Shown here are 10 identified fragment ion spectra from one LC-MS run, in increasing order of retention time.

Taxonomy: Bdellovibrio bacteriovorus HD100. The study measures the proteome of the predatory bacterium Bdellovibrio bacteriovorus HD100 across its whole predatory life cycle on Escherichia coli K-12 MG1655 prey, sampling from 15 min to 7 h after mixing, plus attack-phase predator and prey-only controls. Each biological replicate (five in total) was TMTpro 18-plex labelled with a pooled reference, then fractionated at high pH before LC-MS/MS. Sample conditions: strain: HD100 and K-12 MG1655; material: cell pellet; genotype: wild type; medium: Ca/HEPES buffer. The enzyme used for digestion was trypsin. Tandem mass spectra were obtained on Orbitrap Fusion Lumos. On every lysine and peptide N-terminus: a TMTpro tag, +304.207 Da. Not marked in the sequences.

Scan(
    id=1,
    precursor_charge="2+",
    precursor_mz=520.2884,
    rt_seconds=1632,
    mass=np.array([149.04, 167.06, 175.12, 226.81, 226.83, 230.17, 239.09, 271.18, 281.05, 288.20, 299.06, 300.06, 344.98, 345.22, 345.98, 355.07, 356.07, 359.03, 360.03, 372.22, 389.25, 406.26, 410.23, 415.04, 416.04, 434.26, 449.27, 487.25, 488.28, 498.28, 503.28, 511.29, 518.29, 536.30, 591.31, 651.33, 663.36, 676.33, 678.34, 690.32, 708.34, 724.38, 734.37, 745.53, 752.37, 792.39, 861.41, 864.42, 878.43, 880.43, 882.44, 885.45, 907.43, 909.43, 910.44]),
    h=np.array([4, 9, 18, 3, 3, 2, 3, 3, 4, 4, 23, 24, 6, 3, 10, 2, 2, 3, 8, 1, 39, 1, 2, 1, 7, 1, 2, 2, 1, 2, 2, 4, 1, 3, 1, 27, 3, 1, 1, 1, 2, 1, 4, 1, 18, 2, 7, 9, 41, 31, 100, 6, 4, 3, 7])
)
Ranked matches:
1) GSSDTIR	secure, 99%
Calculated monoisotopic mass: 1038.5630 Da
Source protein: DNA repair protein RecN (recN, Q6MII4)
Location: 50-56
Organism: Bdellovibrio bacteriovorus
Marked peaks:
  175.12 y(1) +R
  288.20 y(2) +I
  389.25 y(3) +T
  591.31 y(5) +SD
  678.34 y(6) +S
  449.27 b(2) +GS
  536.30 b(3) +S
  651.33 b(4) +D
  752.37 b(5) +T
  271.18 y(2)-NH3
  372.22 y(3)-NH3
  487.25 y(4)-NH3
  518.29 b(3)-H2O
  734.37 b(5)-H2O
  724.38 a(5)
  511.29 parent-H2O(2+)

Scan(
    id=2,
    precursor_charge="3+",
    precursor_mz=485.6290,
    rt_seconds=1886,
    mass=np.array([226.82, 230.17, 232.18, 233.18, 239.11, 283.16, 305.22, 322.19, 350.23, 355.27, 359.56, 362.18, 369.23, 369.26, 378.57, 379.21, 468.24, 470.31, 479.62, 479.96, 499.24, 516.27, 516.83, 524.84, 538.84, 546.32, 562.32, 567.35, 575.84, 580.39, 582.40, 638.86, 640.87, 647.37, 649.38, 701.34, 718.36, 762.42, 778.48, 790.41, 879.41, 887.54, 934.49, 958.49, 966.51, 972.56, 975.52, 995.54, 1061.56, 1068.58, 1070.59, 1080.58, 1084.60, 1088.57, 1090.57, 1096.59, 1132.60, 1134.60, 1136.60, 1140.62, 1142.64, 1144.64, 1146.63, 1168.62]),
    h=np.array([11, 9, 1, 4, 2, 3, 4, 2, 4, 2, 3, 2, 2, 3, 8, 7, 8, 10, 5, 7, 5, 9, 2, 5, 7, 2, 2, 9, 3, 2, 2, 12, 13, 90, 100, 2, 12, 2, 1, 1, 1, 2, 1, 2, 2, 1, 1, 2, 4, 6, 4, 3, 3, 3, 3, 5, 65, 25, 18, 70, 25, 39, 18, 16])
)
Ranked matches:
1) KTTHGFR	probable, 90%
Calculated monoisotopic mass: 1453.8651 Da
Source protein: Large ribosomal subunit protein bL34 (rpmH, A0A150WQE0)
Location: 13-19
Organism: Bdellovibrio bacteriovorus
Marked peaks:
  322.19 y(2) +FR
  379.21 y(3) +G
  516.27 y(4) +H
  718.36 y(6) +TT
  369.26 b(1)(2+) +K
  470.31 b(3)(2+) +TT
  538.84 b(4)(2+) +H
  567.35 b(5)(2+) +G
  362.18 y(3)-NH3
  499.24 y(4)-NH3
  701.34 y(6)-NH3
  479.62 parent-H2O(3+)
  479.96 parent-NH3(3+)
  305.22 cleaved tag

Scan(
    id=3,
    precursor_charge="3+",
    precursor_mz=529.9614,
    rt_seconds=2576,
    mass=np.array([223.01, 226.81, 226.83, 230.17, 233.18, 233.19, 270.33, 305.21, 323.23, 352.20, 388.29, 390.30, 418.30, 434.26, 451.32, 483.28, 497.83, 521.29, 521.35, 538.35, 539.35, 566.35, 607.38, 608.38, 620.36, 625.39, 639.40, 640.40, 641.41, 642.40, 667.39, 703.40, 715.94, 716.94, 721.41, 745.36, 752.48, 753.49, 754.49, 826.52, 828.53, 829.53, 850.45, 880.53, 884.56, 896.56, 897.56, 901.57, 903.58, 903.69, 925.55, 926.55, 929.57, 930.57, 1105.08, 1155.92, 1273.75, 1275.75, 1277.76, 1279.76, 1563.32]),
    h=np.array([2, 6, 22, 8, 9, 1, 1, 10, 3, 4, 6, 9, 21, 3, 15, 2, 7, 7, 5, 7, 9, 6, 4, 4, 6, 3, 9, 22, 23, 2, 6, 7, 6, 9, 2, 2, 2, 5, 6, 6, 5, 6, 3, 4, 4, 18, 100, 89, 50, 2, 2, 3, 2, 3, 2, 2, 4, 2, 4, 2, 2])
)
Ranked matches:
1) ESVTEATDK	probable, 90%
Calculated monoisotopic mass: 1586.8649 Da
Source protein: UvrABC system protein A (uvrA, Q6MRC9)
Location: 130-138
Organism: Bdellovibrio bacteriovorus
Marked peaks:
  451.32 y(1) +K
  566.35 y(2) +D
  667.39 y(3) +T
  434.26 b(1) +E
  521.29 b(2) +S
  620.36 b(3) +V
  721.41 b(4) +T
  850.45 b(5) +E
  703.40 b(4)-H2O
  305.21 cleaved tag

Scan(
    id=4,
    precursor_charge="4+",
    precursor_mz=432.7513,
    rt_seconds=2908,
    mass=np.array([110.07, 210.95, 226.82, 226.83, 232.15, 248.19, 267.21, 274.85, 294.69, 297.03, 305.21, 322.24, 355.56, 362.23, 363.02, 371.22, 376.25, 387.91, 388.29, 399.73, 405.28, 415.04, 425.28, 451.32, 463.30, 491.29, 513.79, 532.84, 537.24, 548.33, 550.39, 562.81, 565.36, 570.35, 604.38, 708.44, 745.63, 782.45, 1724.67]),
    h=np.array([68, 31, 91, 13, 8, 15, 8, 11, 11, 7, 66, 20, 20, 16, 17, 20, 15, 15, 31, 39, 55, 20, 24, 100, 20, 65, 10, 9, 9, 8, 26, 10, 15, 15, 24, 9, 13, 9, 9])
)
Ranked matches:
1) WIHGVENHK	secure, 99%
Calculated monoisotopic mass: 1726.9764 Da
Marked peaks:
  451.32 y(1) +K
  294.69 y(2)(2+) +H
  562.81 y(7)(2+)
  491.29 b(1) +W
  604.38 b(2) +I
  371.22 b(3)(2+) +H
  399.73 b(4)(2+) +G
  513.79 b(6)(2+) +VE
  463.30 a(1)
  110.07 H immonium
  305.21 cleaved tag

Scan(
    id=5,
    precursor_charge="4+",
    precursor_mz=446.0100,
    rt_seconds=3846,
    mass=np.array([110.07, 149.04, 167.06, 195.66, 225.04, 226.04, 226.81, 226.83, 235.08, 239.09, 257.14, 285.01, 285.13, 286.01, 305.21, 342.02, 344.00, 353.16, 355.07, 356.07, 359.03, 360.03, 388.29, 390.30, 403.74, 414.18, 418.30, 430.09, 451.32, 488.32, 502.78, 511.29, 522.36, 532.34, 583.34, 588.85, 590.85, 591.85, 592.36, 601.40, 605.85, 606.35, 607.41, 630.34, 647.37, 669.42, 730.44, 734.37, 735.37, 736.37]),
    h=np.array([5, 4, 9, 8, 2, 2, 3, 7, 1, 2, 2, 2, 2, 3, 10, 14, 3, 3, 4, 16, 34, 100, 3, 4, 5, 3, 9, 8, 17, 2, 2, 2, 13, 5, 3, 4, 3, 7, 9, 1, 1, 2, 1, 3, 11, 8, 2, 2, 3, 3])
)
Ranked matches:
1) INDLTNHFAK	secure, 99%
Calculated monoisotopic mass: 1780.0129 Da
Source protein: Small ribosomal subunit protein uS15 (rpsO, Q6MMS3)
Location: 36-45
Organism: Bdellovibrio bacteriovorus
Marked peaks:
  451.32 y(1) +K
  522.36 y(2) +A
  669.42 y(3) +F
  403.74 y(4)(2+) +H
  511.29 y(6)(2+) +TN
  418.30 b(1) +I
  532.34 b(2) +N
  647.37 b(3) +D
  630.34 b(8)(2+)
  502.78 y(6)-NH3(2+)
  390.30 a(1)
  353.16 int(TNH)
  110.07 H immonium
  305.21 cleaved tag

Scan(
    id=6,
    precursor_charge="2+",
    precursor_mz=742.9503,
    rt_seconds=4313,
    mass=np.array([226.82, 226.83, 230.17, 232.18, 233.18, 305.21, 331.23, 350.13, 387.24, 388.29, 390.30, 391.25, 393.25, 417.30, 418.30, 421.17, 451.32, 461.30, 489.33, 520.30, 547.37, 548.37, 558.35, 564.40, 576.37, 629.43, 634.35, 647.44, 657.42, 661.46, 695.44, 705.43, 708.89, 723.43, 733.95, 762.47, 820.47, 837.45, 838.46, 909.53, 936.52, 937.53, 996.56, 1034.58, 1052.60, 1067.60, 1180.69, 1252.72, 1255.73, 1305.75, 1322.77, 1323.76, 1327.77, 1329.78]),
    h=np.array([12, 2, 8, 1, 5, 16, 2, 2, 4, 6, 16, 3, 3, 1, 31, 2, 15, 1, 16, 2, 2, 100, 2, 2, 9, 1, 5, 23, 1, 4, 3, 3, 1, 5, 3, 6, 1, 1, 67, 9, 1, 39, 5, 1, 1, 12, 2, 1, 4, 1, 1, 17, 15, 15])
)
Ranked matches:
1) IASFDVPK	secure, 99%
Calculated monoisotopic mass: 1483.8896 Da
Source protein: Lipoprotein (Bd1804, Q6MM41)
Location: 141-148
Organism: Bdellovibrio bacteriovorus
Marked peaks:
  451.32 y(1) +K
  548.37 y(2) +P
  647.44 y(3) +V
  762.47 y(4) +D
  909.53 y(5) +F
  996.56 y(6) +S
  1067.60 y(7) +A
  418.30 b(1) +I
  489.33 b(2) +A
  576.37 b(3) +S
  723.43 b(4) +F
  838.46 b(5) +D
  937.53 b(6) +V
  1034.58 b(7) +P
  629.43 y(3)-H2O
  558.35 b(3)-H2O
  705.43 b(4)-H2O
  390.30 a(1)
  695.44 a(4)
  733.95 parent-H2O(2+)
  350.13 int(SFD)
  421.17 int(ASFD)
  305.21 cleaved tag

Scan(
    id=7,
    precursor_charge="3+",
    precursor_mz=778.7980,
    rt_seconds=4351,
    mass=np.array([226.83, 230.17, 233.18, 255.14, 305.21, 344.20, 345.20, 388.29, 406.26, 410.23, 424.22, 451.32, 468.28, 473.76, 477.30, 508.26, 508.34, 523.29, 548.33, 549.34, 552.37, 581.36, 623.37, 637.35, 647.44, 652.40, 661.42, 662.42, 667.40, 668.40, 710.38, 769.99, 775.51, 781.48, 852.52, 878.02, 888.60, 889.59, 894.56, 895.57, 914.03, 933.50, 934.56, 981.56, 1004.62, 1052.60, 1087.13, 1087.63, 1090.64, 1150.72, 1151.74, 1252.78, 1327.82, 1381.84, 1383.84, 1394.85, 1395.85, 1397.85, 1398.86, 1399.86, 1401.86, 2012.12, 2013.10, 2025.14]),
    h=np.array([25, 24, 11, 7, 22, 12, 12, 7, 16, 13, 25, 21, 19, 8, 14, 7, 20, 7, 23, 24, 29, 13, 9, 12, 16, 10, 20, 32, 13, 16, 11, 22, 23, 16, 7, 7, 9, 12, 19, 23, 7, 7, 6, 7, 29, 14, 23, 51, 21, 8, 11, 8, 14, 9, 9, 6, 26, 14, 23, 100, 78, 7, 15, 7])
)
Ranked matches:
1) YIASIEALNKDGK	probable, 90%
Calculated monoisotopic mass: 2333.3776 Da
Source protein: FecR protein domain-containing protein (Bd1118, Q6MNW2)
Location: 468-480
Organism: Bdellovibrio bacteriovorus
Marked peaks:
  451.32 y(1) +K
  508.34 y(2) +G
  623.37 y(3) +D
  468.28 b(1) +Y
  581.36 b(2) +I
  652.40 b(3) +A
  852.52 b(5) +SI
  981.56 b(6) +E
  1052.60 b(7) +A
  914.03 b(11)(2+)
  305.21 cleaved tag

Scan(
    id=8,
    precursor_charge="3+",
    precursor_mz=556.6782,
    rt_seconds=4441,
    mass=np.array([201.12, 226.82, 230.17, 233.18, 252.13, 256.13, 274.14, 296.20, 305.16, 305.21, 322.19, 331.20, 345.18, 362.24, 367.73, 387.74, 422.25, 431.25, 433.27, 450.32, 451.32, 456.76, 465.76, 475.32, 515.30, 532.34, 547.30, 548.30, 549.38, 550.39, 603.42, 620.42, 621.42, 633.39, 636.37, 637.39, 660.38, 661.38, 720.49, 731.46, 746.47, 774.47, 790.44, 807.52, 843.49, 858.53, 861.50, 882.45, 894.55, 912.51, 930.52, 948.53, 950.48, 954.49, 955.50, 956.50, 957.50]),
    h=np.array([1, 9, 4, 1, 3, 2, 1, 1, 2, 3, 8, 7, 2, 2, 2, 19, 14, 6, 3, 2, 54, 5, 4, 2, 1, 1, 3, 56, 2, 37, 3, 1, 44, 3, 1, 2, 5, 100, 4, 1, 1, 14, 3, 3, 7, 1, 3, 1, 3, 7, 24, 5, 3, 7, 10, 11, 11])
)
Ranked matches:
1) GADILSSVAVK	secure, 99%
Calculated monoisotopic mass: 1667.0115 Da
Source protein: Organic solvent tolerance-like N-terminal domain-containing protein (Bd0840, Q6MPL1)
Location: 262-272
Organism: Bdellovibrio bacteriovorus
Marked peaks:
  451.32 y(1) +K
  550.39 y(2) +V
  621.42 y(3) +A
  720.49 y(4) +V
  807.52 y(5) +S
  894.55 y(6) +S
  362.24 b(1) +G
  433.27 b(2) +A
  548.30 b(3) +D
  661.38 b(4) +I
  774.47 b(5) +L
  861.50 b(6) +S
  948.53 b(7) +S
  603.42 y(3)-H2O
  843.49 b(6)-H2O
  930.52 b(7)-H2O
  633.39 a(4)
  746.47 a(5)
  201.12 int(LS)
  256.13 int(SSV-H2O)
  274.14 int(SSV)
  345.18 int(SSVA)
  305.21 cleaved tag

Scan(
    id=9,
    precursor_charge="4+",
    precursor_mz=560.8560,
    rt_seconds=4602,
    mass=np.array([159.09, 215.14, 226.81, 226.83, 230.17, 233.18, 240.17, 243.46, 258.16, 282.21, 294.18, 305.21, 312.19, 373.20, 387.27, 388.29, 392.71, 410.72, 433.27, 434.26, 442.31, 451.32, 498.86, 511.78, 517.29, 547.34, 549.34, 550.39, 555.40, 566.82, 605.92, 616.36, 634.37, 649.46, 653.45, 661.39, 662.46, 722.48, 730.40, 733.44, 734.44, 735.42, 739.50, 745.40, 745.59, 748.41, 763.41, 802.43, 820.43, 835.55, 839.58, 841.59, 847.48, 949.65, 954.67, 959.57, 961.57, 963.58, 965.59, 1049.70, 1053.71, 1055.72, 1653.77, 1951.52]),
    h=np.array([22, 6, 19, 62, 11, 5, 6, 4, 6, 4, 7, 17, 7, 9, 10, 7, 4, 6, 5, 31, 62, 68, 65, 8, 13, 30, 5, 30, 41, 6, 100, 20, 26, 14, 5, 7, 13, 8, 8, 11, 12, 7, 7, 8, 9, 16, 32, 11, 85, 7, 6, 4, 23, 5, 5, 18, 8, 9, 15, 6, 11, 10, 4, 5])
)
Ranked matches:
1) ELSEGPITLIKK	secure, 99%
Calculated monoisotopic mass: 2239.3973 Da
Source protein: Beta sliding clamp (dnaN, Q6MRS0)
Location: 80-91
Organism: Bdellovibrio bacteriovorus
Marked peaks:
  451.32 y(1) +K
  442.31 y(2)(2+) +K
  498.86 y(3)(2+) +I
  555.40 y(4)(2+) +L
  605.92 y(5)(2+) +T
  662.46 y(6)(2+) +I
  739.50 y(8)(2+) +GP
  434.26 b(1) +E
  547.34 b(2) +L
  634.37 b(3) +S
  763.41 b(4) +E
  820.43 b(5) +G
  616.36 b(3)-H2O
  745.40 b(4)-H2O
  802.43 b(5)-H2O
  215.14 int(IT)
  294.18 int(PIT-H2O)
  312.19 int(PIT)
  305.21 cleaved tag
Probably co-isolated: EIGGSVWVVK, charge 3, m/z 561.34; its peaks: y(2) 550.39, y(3) 649.46, b(4) 661.39, b(5) 748.41, b(6) 847.48

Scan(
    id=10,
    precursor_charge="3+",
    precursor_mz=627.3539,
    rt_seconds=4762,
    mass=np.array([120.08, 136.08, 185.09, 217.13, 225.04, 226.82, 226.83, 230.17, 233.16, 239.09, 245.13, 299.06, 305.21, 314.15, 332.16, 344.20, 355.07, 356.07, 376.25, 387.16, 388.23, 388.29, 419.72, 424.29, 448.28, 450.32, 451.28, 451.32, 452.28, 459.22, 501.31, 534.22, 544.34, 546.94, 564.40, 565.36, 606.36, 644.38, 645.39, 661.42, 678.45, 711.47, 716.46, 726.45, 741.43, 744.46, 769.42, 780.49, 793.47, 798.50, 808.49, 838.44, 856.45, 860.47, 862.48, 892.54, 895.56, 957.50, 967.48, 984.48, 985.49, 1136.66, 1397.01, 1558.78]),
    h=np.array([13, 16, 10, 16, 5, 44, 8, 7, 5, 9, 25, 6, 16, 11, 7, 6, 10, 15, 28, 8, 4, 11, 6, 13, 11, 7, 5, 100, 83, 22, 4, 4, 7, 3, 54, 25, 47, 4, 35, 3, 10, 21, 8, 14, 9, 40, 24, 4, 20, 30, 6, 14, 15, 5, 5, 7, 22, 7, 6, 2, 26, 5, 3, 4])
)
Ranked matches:
1) FPGYSEPSFIK	secure, 99%
Calculated monoisotopic mass: 1879.0377 Da
Source protein: Bdellovibrio beta-sandwich domain-containing protein (Bd1045, Q6MP23)
Location: 293-303
Organism: Bdellovibrio bacteriovorus
Marked peaks:
  451.32 y(1) +K
  564.40 y(2) +I
  711.47 y(3) +F
  798.50 y(4) +S
  895.56 y(5) +P
  448.28 y(5)(2+)
  452.28 b(1) +F
  606.36 b(3) +PG
  769.42 b(4) +Y
  856.45 b(5) +S
  985.49 b(6) +E
  780.49 y(4)-H2O
  838.44 b(5)-H2O
  967.48 b(6)-H2O
  424.29 a(1)
  741.43 a(4)
  957.50 a(6)
  185.09 int(PS)
  314.15 int(PSF-H2O)
  332.16 int(PSF)
  534.22 int(PGYSE)
  120.08 F immonium
  136.08 Y immonium
  305.21 cleaved tag